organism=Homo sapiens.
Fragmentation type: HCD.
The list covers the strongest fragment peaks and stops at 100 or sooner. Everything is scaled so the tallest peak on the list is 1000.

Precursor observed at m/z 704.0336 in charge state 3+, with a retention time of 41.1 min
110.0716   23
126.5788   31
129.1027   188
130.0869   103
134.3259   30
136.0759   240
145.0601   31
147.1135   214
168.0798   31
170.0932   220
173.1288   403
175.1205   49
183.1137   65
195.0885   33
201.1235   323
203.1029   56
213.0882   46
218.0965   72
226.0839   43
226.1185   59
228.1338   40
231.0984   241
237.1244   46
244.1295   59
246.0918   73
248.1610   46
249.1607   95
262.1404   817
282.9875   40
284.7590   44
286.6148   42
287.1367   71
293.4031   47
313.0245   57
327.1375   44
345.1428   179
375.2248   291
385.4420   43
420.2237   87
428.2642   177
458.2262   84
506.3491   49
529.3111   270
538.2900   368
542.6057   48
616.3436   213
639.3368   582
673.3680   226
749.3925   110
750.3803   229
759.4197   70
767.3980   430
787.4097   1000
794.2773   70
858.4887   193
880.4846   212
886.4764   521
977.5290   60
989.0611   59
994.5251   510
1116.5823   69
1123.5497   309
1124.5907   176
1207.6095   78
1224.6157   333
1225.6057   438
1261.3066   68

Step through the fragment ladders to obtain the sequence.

For precursor m/z 704.0336 and charge 3+: neutral mass 2109.079 Da.

Take water plus a proton (19.018) as the start and read the y series from the C-terminus:
y1 147.1135: +128.0957 = K
y2 262.1404: +115.0269 = D
y3 375.2248: +113.0844 = L/I
y4 538.2900: +163.0652 = Y
y5 639.3368: +101.0468 = T
y6 767.3980: +128.0612 = Q
y7 880.4846: +113.0866 = L/I
y8 994.5251: +114.0405 = N
y10 1224.6157: +230.0906 = tentatively E + T, or M + V, order unknown
Step from the last y ion to MH+: 885.47 = a stretch of undetermined residues

b series, N-terminal end first, starting from the mass of a proton (1.007):
b? 428.2642: +427.2569 = a stretch of undetermined residues
b? 529.3111: +101.0469 = T
b? 616.3436: +87.0325 = S
b? 673.3680: +57.0244 = G
b? 787.4097: +114.0417 = N
b? 886.4764: +99.0667 = V

Reading, N- to C-terminus: [427.2569]TSGNV[230.0906]NLQTYLDK (unresolved stretches are given as masses). I and L are not distinguished.

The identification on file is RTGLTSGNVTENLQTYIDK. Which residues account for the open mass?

Gap 427.2569 -> RTGL (427.254)
Gap 230.0906 -> TE (230.090)
Calculated mass 2109.070 Da; observed 2109.079 Da.

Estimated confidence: 99%
Matched peaks: 129.1027 y1-H2O, 130.0869 y1-NH3, 136.0759 Y immonium, 145.0601 int(SG), 147.1135 y1, 173.1288 int(VT-CO), 183.1137 int(VT-H2O), 201.1235 int(VT), 203.1029 int(TE-CO), 213.0882 int(TE-H2O), 228.1338 int(NL), 231.0984 int(TE), 244.1295 y2-H2O, 262.1404 y2, 345.1428 int(TEN), 375.2248 y3, 428.2642 b4, 458.2262 int(TENL), 529.3111 b5, 538.2900 y4, 616.3436 b6, 639.3368 y5, 673.3680 b7, 749.3925 y6-H2O, 759.4197 a8, 767.3980 y6, 787.4097 b8, 858.4887 a9, 880.4846 y7, 886.4764 b9, 994.5251 y8, 1224.6157 y10